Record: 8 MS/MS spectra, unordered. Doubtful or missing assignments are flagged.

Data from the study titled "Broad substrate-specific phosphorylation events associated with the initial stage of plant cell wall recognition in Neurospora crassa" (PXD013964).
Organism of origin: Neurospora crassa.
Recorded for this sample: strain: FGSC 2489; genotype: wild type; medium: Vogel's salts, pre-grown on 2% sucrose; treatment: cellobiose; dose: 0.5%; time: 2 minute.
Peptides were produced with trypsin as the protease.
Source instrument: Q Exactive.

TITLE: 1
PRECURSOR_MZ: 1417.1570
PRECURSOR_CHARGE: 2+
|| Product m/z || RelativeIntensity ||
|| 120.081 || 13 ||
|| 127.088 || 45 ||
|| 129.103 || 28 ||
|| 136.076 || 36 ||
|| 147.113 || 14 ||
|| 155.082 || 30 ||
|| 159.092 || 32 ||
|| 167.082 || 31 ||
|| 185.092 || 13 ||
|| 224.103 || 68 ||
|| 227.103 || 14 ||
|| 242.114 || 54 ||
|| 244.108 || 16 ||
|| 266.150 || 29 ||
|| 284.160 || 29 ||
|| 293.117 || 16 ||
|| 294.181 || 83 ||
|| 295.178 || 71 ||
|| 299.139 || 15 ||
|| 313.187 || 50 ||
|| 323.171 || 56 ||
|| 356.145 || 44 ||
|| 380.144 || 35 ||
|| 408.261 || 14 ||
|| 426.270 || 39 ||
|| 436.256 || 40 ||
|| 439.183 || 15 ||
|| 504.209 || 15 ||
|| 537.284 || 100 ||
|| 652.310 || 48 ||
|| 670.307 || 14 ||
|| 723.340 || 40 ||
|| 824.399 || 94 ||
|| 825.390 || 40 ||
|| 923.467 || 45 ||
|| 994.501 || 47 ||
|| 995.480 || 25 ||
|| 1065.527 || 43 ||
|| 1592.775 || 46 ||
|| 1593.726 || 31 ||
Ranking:
1) GPSVLSEYYENPEETAAAVTADGWFK with an M+2 precursor | 0.80
2) GPSVLSEYYEN[Deamidated]PEETAAAVTADGWFK with an M+1 precursor | 0.10
The 1 Da shift has two readings: isotope or deamidation.
From protein: Acyl-CoA synthetase (NCU04380, Q7RZ92)
Protein's organism: Neurospora crassa
Measured neutral mass: 2832.299 Da (M+2 peak)
Assigned peaks for the first candidate: [(120.08, "Imm-F"), (127.09, "a2"), (129.10, "y1-H2O"), (136.08, "Imm-Y"), (147.11, "y1"), (155.08, "b2"), (159.09, "Imm-W"), (167.08, "int. PS-H2O"), (185.09, "int. PS"), (224.10, "b3-H2O"), (227.10, "int. PE"), (242.11, "b3"), (244.11, "int. GW"), (266.15, "int. PSV-H2O"), (284.16, "int. PSV"), (294.18, "y2"), (313.19, "int. AAAV"), (323.17, "b4-H2O"), (356.15, "int. PEE"), (380.14, "int. SEY"), (436.26, "b5-H2O"), (504.21, "int. YENP"), (537.28, "y4"), (652.31, "y5"), (723.34, "y6"), (824.40, "y7"), (923.47, "y8"), (994.50, "y9"), (1065.53, "y10"), (1592.78, "y15")]

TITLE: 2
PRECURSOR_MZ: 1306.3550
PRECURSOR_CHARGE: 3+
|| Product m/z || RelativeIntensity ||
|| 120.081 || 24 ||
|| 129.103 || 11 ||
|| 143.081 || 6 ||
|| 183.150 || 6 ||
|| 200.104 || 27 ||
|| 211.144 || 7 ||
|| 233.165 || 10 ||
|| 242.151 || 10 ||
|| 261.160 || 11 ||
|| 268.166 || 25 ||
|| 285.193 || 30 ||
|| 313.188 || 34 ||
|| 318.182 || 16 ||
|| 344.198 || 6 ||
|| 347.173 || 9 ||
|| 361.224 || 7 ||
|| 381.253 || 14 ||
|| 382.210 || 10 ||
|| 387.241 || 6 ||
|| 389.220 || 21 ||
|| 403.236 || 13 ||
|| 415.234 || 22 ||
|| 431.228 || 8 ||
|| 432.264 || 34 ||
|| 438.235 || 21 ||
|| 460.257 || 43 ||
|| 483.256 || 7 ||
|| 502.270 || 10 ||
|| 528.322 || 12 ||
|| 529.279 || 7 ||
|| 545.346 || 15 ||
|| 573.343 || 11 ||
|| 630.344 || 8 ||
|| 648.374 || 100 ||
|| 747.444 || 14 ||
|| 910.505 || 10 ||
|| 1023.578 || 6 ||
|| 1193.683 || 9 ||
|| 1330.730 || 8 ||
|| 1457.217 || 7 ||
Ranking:
1) AAGLFISTAGLGGGQESTAIAAMSTLAHHGIIYVPLGYAK with an M+2 precursor | 0.85
PTMs: none
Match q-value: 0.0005
From protein: Non-anchored cell wall protein 4 (ncw-4, Q7SHF6)
Protein's organism: Neurospora crassa
Measured neutral mass: 3916.043 Da (M+2 peak)
Assigned peaks: [(120.08, "Imm-F"), (129.10, "y1-H2O"), (143.08, "b2"), (183.15, "int. PL-CO"), (200.10, "b3"), (211.14, "int. PL"), (233.17, "int. LF-CO"), (242.15, "int. AGL"), (261.16, "int. LF"), (268.17, "int. PLG"), (285.19, "a4"), (313.19, "b4"), (318.18, "int. GLF"), (389.22, "int. AGLF"), (431.23, "int. PLGY"), (432.26, "a5"), (438.24, "y4"), (460.26, "b5"), (502.27, "int. PLGYA"), (545.35, "a6"), (573.34, "b6"), (648.37, "y6"), (747.44, "y7"), (910.51, "y8"), (1023.58, "y9"), (1193.68, "y11")]

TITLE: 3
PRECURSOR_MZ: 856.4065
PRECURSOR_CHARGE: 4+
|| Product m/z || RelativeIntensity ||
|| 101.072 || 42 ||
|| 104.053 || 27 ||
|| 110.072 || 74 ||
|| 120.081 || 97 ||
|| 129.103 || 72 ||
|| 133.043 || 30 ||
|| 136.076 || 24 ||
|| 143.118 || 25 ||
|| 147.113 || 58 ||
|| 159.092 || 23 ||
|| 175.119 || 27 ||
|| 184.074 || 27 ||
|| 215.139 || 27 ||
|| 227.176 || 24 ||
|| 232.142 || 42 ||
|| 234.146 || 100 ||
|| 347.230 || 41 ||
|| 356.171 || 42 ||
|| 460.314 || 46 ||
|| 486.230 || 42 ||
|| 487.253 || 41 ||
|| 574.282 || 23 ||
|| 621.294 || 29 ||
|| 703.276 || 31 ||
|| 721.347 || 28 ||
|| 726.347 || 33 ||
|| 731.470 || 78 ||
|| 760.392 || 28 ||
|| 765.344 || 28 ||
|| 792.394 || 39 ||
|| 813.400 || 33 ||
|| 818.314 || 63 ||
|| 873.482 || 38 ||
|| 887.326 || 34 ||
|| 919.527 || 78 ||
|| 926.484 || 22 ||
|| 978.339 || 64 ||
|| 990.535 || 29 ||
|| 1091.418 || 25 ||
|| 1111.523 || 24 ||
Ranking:
1) REAEGC[Carbamidomethyl]DC[Carbamidomethyl]LQGFQITHSLGGGTGAGMGTLLISK with an M+1 precursor | 0.35
2) REAEGC[Carbamidomethyl]DC[Carbamidomethyl]LQGFQ[Deamidated]ITHSLGGGTGAGMGTLLISK | 0.25
3) REAEGC[Carbamidomethyl]DC[Carbamidomethyl]LQ[Deamidated]GFQITHSLGGGTGAGMGTLLISK | 0.25
From protein: Tubulin beta chain (tub-2, P05220)
Protein's organism: Neurospora crassa
Measured neutral mass: 3421.597 Da (M+1 peak)
Assigned peaks for the first candidate: [(101.07, "Imm-Q"), (104.05, "Imm-M"), (110.07, "Imm-H"), (120.08, "Imm-F"), (129.10, "y1-H2O"), (133.04, "Imm-C(cam)"), (147.11, "y1"), (215.14, "int. IT"), (227.18, "int. LL"), (234.15, "y2"), (347.23, "y3"), (460.31, "y4"), (486.23, "b4"), (703.28, "b6"), (731.47, "y7"), (818.31, "b7"), (919.53, "y9"), (978.34, "b8"), (1091.42, "b9")]

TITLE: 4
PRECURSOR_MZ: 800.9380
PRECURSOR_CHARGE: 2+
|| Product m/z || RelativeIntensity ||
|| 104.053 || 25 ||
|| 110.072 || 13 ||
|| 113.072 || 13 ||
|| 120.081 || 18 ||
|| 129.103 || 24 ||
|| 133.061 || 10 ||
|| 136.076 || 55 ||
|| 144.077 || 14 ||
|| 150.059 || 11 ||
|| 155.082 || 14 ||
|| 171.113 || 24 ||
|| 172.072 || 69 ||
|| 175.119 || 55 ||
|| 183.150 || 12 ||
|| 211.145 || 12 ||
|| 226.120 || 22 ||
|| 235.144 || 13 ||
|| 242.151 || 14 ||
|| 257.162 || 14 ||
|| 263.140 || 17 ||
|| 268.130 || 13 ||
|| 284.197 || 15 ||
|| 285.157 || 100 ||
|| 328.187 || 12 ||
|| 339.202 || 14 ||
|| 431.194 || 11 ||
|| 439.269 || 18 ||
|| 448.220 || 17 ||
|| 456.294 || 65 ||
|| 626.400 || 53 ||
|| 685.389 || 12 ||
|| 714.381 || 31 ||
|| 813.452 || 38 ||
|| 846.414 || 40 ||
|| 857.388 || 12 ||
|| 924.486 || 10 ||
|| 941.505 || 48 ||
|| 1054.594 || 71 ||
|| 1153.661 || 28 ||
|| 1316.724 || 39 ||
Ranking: unknown
Measured neutral mass: 1599.861 Da

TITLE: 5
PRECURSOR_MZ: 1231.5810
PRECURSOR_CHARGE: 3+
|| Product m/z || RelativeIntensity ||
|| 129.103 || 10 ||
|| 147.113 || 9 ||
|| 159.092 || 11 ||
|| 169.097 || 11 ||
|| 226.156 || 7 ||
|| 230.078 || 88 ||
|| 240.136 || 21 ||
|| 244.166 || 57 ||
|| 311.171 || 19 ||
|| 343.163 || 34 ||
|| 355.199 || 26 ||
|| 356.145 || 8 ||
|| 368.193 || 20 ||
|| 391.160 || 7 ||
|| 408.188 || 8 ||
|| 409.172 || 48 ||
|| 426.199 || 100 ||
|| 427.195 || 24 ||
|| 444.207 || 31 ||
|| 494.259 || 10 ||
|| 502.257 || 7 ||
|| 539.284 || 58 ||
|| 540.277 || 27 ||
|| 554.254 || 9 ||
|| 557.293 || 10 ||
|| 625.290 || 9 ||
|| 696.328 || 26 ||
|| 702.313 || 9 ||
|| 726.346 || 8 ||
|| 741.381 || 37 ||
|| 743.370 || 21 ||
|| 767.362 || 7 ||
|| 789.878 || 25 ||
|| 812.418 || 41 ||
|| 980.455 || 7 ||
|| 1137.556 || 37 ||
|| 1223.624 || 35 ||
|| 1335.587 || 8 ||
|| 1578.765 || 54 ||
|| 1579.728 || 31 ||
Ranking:
1) DNLTLWTSSEAEAPAAQGEAAPEEPKADAPAAEEPK with an M+1 precursor | 0.90
PTMs: none
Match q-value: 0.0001
From protein: 14-3-3 family protein 7 (nfh-2, Q7RVK6)
Protein's organism: Neurospora crassa
Measured neutral mass: 3691.721 Da (M+1 peak)
Assigned peaks: [(129.10, "y1-H2O"), (147.11, "y1"), (159.09, "Imm-W"), (169.10, "int. AP"), (226.16, "y2-H2O"), (230.08, "b2"), (240.14, "int. APA"), (244.17, "y2"), (311.17, "int. APAA"), (343.16, "b3"), (355.20, "y3-H2O"), (356.15, "int. PEE"), (368.19, "int. PAAQ"), (426.20, "b4-H2O"), (444.21, "b4"), (502.26, "y4"), (539.28, "b5-H2O"), (540.28, "b5-NH3"), (554.25, "int. PAAQGE"), (557.29, "b5"), (726.35, "b6-NH3"), (741.38, "y7"), (743.37, "b6"), (789.88, "y15^2"), (812.42, "y8"), (980.46, "y10-H2O"), (1137.56, "y23^2"), (1223.62, "y12"), (1578.77, "y15")]

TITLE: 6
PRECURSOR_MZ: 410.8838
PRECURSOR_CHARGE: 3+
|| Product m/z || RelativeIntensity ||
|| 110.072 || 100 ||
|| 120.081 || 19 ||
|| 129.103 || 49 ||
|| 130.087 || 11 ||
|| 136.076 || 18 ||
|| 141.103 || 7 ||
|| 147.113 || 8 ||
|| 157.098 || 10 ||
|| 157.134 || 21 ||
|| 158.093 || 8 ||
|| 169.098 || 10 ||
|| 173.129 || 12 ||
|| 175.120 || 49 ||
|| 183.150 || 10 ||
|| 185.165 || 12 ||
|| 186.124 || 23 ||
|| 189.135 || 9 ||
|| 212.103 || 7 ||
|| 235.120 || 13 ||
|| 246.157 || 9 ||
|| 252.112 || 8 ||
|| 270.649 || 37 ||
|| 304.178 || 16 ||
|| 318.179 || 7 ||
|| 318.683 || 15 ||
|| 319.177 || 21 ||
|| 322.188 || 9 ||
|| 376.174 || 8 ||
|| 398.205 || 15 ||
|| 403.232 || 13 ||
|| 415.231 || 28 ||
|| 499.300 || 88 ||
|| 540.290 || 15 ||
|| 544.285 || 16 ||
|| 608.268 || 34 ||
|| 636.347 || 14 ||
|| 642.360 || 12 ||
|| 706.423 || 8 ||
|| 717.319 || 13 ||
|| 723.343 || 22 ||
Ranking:
1) THHNVGGLPE[Methyl]R | 0.90
PTMs: methylation on E10
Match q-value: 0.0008
From protein: GMP synthase [glutamine-hydrolyzing] (gua-3, Q7S4T9)
Protein's organism: Neurospora crassa
Measured neutral mass: 1229.630 Da
Assigned peaks: [(110.07, "Imm-H"), (158.09, "y1-NH3"), (175.12, "y1"), (318.18, "y2"), (376.17, "b3"), (398.21, "y3-NH3"), (415.23, "y3"), (642.36, "y6")]

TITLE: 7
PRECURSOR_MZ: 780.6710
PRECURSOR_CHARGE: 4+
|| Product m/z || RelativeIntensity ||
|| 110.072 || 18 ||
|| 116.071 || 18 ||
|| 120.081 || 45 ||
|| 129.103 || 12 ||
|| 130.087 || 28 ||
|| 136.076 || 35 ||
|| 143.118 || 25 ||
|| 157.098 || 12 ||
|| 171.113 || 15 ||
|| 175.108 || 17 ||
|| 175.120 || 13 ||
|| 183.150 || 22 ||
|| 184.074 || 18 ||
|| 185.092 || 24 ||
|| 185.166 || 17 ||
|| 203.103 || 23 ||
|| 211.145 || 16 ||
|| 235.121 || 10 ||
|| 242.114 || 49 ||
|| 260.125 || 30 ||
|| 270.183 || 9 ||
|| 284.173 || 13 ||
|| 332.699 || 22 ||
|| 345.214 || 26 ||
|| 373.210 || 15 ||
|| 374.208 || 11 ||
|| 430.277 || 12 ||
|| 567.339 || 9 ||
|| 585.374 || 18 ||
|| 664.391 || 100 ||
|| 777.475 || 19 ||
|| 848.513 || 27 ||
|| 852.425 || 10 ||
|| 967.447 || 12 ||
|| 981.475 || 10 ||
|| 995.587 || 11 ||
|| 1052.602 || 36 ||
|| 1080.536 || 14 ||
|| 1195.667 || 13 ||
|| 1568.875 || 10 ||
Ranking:
1) TTGIVLDSGDGVTHVVPIYE[Methyl]GFALPHAIAR | 0.40
Measured neutral mass: 3118.655 Da
Assigned peaks: [(110.07, "Imm-H"), (120.08, "Imm-F"), (129.10, "int. GV-CO"), (136.08, "Imm-Y"), (143.12, "int. GI-CO"), (157.10, "int. GV"), (171.11, "int. GI"), (175.11, "a2"), (175.12, "y1"), (183.15, "int. PI-CO"), (185.09, "b2-H2O"), (203.10, "b2"), (211.15, "int. PI"), (235.12, "int. PH"), (242.11, "b3-H2O"), (260.13, "b3"), (270.18, "int. GIV"), (284.17, "y5^2"), (332.70, "y6^2"), (345.21, "a4"), (373.21, "b4"), (374.21, "int. PIY"), (430.28, "y4"), (567.34, "y5"), (664.39, "y6"), (777.48, "y7"), (848.51, "y8"), (995.59, "y9"), (1052.60, "y10"), (1195.67, "y11"), (1568.88, "y14")]

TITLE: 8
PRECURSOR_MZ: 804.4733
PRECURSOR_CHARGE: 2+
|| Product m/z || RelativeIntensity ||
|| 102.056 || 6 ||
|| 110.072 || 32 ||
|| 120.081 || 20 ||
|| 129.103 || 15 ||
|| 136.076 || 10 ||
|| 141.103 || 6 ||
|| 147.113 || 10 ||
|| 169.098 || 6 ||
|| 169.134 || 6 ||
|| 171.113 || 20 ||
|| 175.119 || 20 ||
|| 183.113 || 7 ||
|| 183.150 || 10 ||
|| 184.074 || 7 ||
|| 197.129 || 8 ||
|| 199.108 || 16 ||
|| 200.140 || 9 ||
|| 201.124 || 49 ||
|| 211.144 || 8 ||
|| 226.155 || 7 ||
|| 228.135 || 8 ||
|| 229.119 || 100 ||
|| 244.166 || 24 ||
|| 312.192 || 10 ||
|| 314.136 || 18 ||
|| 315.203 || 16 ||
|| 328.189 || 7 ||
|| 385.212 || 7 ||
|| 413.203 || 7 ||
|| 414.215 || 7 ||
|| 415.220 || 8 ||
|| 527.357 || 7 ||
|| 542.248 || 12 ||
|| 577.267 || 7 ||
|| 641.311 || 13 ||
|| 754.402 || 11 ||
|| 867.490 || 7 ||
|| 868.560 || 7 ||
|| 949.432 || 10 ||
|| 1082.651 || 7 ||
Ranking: no peptide assigned
Measured neutral mass: 1606.932 Da